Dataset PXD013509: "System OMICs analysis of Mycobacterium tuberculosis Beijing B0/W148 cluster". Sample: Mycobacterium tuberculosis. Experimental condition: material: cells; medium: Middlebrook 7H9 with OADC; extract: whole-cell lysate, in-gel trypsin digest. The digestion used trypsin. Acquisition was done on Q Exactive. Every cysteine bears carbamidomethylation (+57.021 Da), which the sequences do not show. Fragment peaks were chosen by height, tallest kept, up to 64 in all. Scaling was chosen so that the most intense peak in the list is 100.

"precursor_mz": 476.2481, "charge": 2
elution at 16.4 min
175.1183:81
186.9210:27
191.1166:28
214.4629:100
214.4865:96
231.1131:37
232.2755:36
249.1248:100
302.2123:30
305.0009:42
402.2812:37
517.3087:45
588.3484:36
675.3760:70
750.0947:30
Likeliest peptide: EFSADVKR
How sure: 99%
Modifications: none | Elemental formula: C41H66N12O14 | Precursor error: -0.5 ppm | Matched intensity: 46% | Bond coverage: 5 of 7 | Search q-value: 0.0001 | Taxon: Mycobacterium tuberculosis | Observed mass: 950.482 Da
Explained peaks: y1 = 175.1183, a2 = 249.1248, y3 = 402.2812, y4 = 517.3087, y5 = 588.3484, y6 = 675.3760